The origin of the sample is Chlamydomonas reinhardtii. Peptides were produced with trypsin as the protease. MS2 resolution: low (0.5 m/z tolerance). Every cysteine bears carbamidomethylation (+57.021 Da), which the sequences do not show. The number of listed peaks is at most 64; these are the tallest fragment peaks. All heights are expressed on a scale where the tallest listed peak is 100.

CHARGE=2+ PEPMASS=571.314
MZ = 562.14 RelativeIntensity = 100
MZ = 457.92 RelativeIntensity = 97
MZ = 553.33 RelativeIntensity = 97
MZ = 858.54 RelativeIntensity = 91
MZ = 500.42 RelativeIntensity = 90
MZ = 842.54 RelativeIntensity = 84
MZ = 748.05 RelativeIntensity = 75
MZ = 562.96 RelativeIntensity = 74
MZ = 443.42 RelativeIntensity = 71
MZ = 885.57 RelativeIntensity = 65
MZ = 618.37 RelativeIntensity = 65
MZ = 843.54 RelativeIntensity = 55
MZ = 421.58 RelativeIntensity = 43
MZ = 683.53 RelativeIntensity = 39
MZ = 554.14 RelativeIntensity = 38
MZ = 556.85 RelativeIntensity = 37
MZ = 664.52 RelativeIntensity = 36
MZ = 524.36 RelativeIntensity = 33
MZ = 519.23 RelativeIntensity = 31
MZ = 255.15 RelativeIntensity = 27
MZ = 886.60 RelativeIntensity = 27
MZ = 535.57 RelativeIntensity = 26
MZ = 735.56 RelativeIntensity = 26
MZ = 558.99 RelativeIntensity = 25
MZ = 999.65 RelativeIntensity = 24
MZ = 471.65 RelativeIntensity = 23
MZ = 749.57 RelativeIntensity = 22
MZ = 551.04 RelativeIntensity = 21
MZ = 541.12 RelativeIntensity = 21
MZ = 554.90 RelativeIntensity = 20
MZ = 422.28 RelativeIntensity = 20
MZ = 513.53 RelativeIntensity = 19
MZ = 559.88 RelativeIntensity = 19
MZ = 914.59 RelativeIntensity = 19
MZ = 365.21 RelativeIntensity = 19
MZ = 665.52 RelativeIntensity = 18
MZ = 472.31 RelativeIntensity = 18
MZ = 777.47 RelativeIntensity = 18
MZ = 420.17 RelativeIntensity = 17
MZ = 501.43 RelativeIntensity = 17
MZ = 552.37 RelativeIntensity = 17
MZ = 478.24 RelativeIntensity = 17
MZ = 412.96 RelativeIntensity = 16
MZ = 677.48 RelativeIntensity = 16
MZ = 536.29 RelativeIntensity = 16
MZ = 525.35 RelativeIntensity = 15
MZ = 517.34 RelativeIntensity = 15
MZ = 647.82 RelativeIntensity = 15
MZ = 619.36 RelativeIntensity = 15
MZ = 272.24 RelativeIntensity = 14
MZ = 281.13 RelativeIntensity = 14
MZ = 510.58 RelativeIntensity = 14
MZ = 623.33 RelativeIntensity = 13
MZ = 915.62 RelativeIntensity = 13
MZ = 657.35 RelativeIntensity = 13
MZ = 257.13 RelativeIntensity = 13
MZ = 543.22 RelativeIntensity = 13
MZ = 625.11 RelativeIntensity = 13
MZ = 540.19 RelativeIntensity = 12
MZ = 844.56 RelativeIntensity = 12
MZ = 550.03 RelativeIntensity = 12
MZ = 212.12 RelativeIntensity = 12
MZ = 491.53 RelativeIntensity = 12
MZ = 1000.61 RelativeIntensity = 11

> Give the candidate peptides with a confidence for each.
AAGGPGLVVDASK
Match probability: 0.99
Competing matches: none

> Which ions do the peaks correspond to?
257.13 = b4; 420.17 = y4; 443.42 = y9^2+; 500.42 = y11^2+; 519.23 = y5; 524.36 = b7; 525.35 = b7 13C; 562.14 = parent-H2O^2+; 618.37 = y6; 619.36 = y6 13C; 623.33 = b8; 885.57 = y9; 886.60 = y9 13C; 999.65 = y11; 1000.61 = y11 13C

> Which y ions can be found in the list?
y4, y5, y6, y9 and y11.

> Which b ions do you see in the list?
b4, b7 and b8.

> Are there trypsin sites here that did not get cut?
Zero.